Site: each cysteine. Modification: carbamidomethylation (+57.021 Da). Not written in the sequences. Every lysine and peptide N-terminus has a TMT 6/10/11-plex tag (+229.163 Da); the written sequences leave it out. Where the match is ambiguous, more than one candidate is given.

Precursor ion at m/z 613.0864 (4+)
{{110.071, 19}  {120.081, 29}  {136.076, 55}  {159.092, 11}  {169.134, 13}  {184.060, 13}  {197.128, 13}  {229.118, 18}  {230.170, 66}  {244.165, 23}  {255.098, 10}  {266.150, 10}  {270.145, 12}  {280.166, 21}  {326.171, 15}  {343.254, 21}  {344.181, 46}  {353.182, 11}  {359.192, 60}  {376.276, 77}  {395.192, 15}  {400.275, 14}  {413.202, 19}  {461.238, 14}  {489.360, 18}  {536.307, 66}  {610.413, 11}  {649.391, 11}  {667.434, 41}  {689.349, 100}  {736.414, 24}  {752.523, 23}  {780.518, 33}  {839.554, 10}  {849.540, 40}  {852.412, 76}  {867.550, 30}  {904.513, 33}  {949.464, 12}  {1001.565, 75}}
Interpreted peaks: 376.28 (y_1), 536.31 (y_2), 649.39 (y_3), 904.51 (y_6), 1001.57 (y_7), 461.24 (b_2), 689.35 (b_4), 852.41 (b_5), 949.46 (b_6), 169.13 (internal PV-CO), 197.13 (internal PV), 229.12 (internal LD), 266.15 (internal PPA), 353.18 (internal PPAS), 136.08 (immonium Y), 230.17 (whole tag)
Best match: ACLDYPVTSVLPPASLCK, 0.99
Mods: only the fixed ones | Elemental formula: C104[13C]8H183N23[15N]2O31S2 | Monoisotopic mass: 2448.3162 Da | Error: +0.1 ppm | Explained intensity: 54% | Bond coverage: 9 of 17 | Measured neutral mass: 2448.316 Da | Stretches of unproven order: A1-C2, L3-D4, V7-L11, P13-S15

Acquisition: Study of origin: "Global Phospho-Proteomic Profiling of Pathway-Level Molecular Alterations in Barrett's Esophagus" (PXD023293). The sample comes from Homo sapiens. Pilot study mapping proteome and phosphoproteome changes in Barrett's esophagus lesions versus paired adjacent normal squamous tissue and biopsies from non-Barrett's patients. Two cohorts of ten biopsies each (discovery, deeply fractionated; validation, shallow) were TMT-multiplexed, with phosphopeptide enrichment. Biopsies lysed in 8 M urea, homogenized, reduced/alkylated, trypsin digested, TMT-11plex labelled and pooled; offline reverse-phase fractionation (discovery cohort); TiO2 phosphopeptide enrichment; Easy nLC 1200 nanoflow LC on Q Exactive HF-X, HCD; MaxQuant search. Sample conditions: material: esophageal biopsy; multiplexed: Barrett's esophagus, paired adjacent normal and non-Barrett's control biopsies. Digestion enzyme: trypsin. The measurements were made on Q Exactive HF-X. The peak lists were processed by MaxQuant, which moves fragments of known charge to their 1+ m/z.